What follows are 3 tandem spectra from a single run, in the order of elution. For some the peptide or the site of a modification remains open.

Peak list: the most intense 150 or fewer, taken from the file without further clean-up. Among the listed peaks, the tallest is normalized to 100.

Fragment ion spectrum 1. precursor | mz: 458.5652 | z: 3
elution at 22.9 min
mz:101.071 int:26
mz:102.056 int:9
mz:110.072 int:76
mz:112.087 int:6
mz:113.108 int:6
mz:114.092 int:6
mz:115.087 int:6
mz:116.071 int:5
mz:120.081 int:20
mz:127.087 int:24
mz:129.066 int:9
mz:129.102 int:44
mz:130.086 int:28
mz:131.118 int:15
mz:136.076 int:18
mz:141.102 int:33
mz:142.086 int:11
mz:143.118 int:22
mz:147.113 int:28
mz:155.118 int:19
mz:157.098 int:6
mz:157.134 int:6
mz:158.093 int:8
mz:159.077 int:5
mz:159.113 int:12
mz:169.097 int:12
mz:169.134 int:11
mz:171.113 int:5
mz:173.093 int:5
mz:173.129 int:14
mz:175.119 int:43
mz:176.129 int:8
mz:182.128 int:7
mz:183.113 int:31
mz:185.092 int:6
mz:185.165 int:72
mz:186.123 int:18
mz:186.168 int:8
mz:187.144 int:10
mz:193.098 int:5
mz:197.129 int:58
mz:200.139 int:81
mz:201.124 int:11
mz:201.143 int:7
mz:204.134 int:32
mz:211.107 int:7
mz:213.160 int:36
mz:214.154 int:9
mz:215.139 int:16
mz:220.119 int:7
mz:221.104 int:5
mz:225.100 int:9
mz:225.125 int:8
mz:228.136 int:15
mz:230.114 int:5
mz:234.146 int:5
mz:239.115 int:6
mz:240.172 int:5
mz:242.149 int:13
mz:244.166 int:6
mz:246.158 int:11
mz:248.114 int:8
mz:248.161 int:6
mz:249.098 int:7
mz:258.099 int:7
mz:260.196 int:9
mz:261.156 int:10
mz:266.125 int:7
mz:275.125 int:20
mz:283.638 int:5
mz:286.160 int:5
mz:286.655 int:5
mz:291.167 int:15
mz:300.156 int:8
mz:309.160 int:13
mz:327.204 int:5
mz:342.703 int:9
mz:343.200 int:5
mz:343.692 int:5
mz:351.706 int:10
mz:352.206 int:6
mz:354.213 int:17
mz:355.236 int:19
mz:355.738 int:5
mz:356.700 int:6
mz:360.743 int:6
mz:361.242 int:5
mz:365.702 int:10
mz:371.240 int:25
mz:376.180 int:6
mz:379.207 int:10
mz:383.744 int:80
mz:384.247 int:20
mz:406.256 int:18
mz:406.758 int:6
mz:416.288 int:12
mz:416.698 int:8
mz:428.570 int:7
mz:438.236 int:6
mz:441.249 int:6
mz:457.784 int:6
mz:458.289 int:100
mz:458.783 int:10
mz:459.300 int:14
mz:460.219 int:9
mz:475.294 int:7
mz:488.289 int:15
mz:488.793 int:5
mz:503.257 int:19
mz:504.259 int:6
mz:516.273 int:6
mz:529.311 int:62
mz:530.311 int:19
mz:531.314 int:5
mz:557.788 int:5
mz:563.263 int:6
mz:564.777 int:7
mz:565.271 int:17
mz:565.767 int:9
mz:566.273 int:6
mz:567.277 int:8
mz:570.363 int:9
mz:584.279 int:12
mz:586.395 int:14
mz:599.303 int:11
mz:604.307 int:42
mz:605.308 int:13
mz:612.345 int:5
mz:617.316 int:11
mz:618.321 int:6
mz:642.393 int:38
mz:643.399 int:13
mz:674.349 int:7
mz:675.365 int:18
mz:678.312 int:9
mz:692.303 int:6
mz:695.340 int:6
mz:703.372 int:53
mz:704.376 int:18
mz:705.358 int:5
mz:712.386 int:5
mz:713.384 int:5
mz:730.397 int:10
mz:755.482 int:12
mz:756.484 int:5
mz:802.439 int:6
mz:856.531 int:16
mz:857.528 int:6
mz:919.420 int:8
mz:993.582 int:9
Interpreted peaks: -
Candidate: unidentified
Neutral mass: 1372.674 Da

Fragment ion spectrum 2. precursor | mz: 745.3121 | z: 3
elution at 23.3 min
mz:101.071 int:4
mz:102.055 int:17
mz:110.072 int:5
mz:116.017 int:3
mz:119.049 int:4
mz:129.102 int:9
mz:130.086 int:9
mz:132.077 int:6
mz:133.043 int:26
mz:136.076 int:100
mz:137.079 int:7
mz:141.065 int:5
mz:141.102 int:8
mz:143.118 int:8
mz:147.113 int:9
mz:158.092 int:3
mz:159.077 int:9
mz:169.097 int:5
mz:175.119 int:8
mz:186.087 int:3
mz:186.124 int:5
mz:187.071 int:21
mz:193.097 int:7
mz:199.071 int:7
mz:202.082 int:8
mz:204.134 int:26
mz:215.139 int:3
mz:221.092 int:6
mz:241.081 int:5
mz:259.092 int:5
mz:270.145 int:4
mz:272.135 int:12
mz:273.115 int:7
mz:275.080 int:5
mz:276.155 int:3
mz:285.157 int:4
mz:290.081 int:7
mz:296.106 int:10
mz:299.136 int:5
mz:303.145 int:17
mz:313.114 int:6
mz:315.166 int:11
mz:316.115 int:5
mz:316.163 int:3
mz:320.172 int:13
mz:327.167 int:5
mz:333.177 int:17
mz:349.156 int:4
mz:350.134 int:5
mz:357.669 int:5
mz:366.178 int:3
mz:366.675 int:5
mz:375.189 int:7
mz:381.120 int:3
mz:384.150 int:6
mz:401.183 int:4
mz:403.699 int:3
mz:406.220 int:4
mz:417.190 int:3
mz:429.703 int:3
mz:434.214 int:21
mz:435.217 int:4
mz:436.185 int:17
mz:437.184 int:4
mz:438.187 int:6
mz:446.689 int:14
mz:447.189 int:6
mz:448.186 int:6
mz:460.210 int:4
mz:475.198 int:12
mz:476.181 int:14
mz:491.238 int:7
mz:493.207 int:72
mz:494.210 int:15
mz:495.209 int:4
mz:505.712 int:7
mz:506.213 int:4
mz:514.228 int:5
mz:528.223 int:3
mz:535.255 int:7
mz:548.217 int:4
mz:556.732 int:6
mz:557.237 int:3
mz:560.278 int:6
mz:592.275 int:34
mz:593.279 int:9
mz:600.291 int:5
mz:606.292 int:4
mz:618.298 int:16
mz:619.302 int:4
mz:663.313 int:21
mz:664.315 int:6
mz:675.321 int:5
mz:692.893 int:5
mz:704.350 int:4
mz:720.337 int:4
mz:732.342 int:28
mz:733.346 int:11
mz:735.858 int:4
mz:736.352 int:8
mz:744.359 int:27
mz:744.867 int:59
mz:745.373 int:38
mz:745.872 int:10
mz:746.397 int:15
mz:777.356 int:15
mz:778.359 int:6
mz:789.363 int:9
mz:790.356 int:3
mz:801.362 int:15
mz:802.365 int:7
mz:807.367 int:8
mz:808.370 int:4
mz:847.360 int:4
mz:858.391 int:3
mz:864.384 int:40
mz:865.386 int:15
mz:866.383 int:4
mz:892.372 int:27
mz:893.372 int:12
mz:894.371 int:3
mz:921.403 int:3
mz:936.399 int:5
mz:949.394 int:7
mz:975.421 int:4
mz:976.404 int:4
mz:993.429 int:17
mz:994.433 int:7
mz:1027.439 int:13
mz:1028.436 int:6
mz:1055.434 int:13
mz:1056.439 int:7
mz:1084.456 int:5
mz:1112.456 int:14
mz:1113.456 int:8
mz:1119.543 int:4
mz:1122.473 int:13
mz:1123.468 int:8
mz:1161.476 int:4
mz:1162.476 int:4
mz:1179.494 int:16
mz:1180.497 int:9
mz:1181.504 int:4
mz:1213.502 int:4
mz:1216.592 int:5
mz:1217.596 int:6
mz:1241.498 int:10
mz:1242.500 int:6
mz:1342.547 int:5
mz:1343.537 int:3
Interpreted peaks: y1 +K 147.113 | y2 +E(+57.02) 333.177 | y3 +C(+57.02) 493.207 | y4 +V 592.275 | y5 +A 663.313 | y6 +N 777.356 | y7 +S 864.384 | y8 +E 993.429 | y9 +E 1122.473 | y10 +G 1179.494 | y11 +Y 1342.547 | b2 +YR 320.172 | b3 +N 434.214 | b5 +PS 618.298 | b6 +N 732.342 | b6++ 366.675 | b7 +C(+57.02) 892.372 | b7++ 446.689 | b8 +Y 1055.434 | b8++ 528.223 | b9 +G 1112.456 | b9++ 556.732 | b10 +E 1241.498 | y1-H2O 129.102 | y1-NH3 130.086 | y2-H2O 315.166 | y3-H2O 475.198 | y3-NH3 476.181 | y7-NH3 847.360 | y8-H2O 975.421 | y8-NH3 976.404 | y10-H2O 1161.476 | y10-NH3 1162.476 | b2-NH3 303.145 | b3-NH3 417.190 | b5-H2O 600.291 | b6-H2O++ 357.669 | b9-NH3++ 548.217 | a3 406.220 | a6 704.350 | a8 1027.439 | a9 1084.456 | a10 1213.502 | internal NA-CO 158.092 | internal GE-CO 159.077 | internal NA 186.087 | internal GE 187.071 | internal YG-CO 193.097 | internal SN 202.082 | internal YG 221.092 | internal EE-H2O 241.081 | internal EE 259.092 | internal NC(+57.02) 275.080 | internal NAV 285.157 | internal NPS 299.136 | internal GEE 316.115 | internal YGE 350.134 | internal C(+57.02)YG 381.120 | immonium E 102.055 | immonium C(cam) 133.043 | immonium Y 136.076 | immonium Y M+1 137.079 | b3 M+1 435.217 | b7++ M+1 447.189 | y3 M+1 494.210 | y3 M+2 495.209 | b9++ M+1 557.237 | y4 M+1 593.279 | b5 M+1 619.302 | y5 M+1 664.315 | b6 M+1 733.346 | y6 M+1 778.359 | y7 M+1 865.386 | y7 M+2 866.383 | b7 M+1 893.372 | b7 M+2 894.371 | y8 M+1 994.433 | a8 M+1 1028.436 | b8 M+1 1056.439 | b9 M+1 1113.456 | y9 M+1 1123.468 | y10 M+1 1180.497 | y10 M+2 1181.504 | b10 M+1 1242.500
Candidate: YRNPSNC(+57.02)YGEESNAVC(+57.02)E(+57.02)K (confidence 0.70); else something unlisted (confidence 0.30)
Neutral mass: 2232.914 Da

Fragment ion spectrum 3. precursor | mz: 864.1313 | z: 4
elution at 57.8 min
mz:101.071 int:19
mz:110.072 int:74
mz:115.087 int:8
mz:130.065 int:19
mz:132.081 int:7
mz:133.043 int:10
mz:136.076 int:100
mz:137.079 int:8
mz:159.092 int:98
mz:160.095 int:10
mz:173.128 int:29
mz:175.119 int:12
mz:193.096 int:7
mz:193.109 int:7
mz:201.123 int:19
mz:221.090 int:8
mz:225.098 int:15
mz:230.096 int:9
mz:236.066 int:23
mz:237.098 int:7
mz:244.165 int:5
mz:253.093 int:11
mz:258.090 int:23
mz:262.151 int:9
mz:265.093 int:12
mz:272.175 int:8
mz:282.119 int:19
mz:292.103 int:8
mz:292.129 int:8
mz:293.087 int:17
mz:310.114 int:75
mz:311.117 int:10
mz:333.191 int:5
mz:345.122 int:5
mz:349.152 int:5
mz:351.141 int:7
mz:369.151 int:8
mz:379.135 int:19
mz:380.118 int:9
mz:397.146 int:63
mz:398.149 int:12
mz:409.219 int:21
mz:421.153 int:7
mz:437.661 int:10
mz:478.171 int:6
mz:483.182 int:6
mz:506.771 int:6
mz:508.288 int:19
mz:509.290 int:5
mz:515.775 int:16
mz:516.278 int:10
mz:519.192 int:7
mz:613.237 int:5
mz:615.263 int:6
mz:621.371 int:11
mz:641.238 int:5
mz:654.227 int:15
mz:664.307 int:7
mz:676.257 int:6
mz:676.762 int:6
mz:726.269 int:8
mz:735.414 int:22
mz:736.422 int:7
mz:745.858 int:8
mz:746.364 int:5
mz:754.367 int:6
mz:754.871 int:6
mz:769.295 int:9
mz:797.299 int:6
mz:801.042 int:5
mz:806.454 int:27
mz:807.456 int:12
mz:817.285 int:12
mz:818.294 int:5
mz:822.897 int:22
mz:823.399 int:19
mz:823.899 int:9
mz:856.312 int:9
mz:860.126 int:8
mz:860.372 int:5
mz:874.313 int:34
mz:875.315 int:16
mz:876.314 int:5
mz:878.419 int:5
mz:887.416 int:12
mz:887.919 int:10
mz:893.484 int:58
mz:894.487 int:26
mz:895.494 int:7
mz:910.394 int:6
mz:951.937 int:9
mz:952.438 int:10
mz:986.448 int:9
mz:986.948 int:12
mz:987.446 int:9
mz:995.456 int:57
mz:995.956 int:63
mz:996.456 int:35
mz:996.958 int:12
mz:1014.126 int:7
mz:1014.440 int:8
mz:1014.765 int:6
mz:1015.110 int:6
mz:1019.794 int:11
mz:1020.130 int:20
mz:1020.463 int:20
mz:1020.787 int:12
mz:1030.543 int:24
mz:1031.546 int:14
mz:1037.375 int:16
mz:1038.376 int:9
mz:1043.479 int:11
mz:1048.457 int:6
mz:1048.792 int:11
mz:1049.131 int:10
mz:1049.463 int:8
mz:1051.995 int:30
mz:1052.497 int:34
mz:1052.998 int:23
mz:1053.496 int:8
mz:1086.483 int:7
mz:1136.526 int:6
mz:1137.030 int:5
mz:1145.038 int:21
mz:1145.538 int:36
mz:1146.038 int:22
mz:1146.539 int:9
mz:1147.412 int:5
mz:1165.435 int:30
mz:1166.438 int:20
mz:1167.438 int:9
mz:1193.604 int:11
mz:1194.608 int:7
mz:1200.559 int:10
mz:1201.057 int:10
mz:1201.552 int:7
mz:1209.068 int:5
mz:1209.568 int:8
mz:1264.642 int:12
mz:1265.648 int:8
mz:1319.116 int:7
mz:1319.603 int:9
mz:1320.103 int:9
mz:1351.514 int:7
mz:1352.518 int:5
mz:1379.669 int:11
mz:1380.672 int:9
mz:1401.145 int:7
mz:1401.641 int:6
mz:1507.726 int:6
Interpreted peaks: y1 +R 175.119 | y2 +S 262.151 | y3 +F 409.219 | y4 +V 508.288 | y5 +L 621.371 | y6 +N 735.414 | y7 +A 806.454 | y8 +S 893.484 | y9 +H 1030.543 | y9++ 515.775 | y10 +Y 1193.604 | y11 +A 1264.642 | y12 +D 1379.669 | y13 +Q 1507.726 | y13++ 754.367 | y14++ +H 822.897 | y15++ +E 887.416 | y16++ +E 951.937 | y17++ +S 995.456 | y18++ +L 1051.995 | y19++ +W 1145.038 | y20++ +Q 1209.068 | y22++ +GY 1319.116 | y25+++ +PC(+57.02)Y 1019.794 | b2 +DH(+57.02) 310.114 | b3 +S 397.146 | b5 +PC(+57.02) 654.227 | b6 +Y 817.285 | b7 +G 874.313 | b7++ 437.661 | b8 +Y 1037.375 | b8++ 519.192 | b9 +Q 1165.435 | b10 +W 1351.514 | b10++ 676.257 | y9-H2O++ 506.771 | y13-NH3++ 745.858 | y15-H2O++ 878.419 | y17-H2O++ 986.448 | y17-NH3++ 986.948 | y18-NH3++ 1043.479 | y19-NH3++ 1136.526 | y20-NH3++ 1200.559 | b2-H2O 292.103 | b3-H2O 379.135 | a2 282.119 | a3 369.151 | internal LS-CO 173.128 | internal YG-CO 193.096 | internal LS 201.123 | internal YG 221.090 | internal HS 225.098 | internal PC(+57.02)-CO 230.096 | internal PC(+57.02) 258.090 | internal YQ 292.129 | internal SPC(+57.02) 345.122 | internal GYQ 349.152 | internal PC(+57.02)Y 421.153 | internal PC(+57.02)YG 478.171 | internal SEEH 483.182 | internal PC(+57.02)YGY 641.238 | internal PC(+57.02)YGYQ 769.295 | immonium Q 101.071 | immonium H 110.072 | immonium C(cam) 133.043 | immonium Y 136.076 | immonium W 159.092 | immonium Y M+1 137.079 | immonium W M+1 160.095 | b2 M+1 311.117 | b3 M+1 398.149 | y4 M+1 509.290 | y9++ M+1 516.278 | b10++ M+1 676.762 | y6 M+1 736.422 | y13-NH3++ M+1 746.364 | y13++ M+1 754.871 | y7 M+1 807.456 | b6 M+1 818.294 | y14++ M+1 823.399 | y14++ M+2 823.899 | b7 M+1 875.315 | b7 M+2 876.314 | y15++ M+1 887.919 | y8 M+1 894.487 | y8 M+2 895.494 | y16++ M+1 952.438 | y17-NH3++ M+1 987.446 | y17++ M+1 995.956 | y17++ M+2 996.456 | y17++ M+3 996.958 | y25+++ M+1 1020.130 | y25+++ M+2 1020.463 | y9 M+1 1031.546 | b8 M+1 1038.376 | y18++ M+1 1052.497 | y18++ M+2 1052.998 | y18++ M+3 1053.496 | y19-NH3++ M+1 1137.030 | y19++ M+1 1145.538 | y19++ M+2 1146.038 | y19++ M+3 1146.539 | b9 M+1 1166.438 | b9 M+2 1167.438 | y10 M+1 1194.608 | y20-NH3++ M+1 1201.057 | y20-NH3++ M+2 1201.552 | y20++ M+1 1209.568 | y11 M+1 1265.648 | b10 M+1 1352.518 | y12 M+1 1380.672
Candidate: DH(+57.02)SPC(+57.02)YGYQWLSEEHQDAYHSANLVFSR (confidence 0.30); else (+57.02)-DHSPC(+57.02)YGYQWLSEEHQDAYHSANLVFSR (confidence 0.30); else D(+57.02)HSPC(+57.02)YGYQWLSEEHQDAYHSANLVFSR (confidence 0.10); else something unlisted (confidence 0.30)
Neutral mass: 3452.496 Da

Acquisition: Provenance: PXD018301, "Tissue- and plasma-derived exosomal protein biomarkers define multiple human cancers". Organisms in this study: Homo sapiens and Mus musculus. The study profiles the proteome of exosomes and exomeres from cancer cell lines, tissue explants, plasma and other bodily fluids to find pan-exosome markers and cancer-specific exosomal protein biomarkers. Recorded for this sample: strain: 4T1 (breast cancer cell line); material: exosomes from cell culture supernatant; extract: sequential ultracentrifugation, tryptic digest. Protease: trypsin. Fragmentation method: HCD.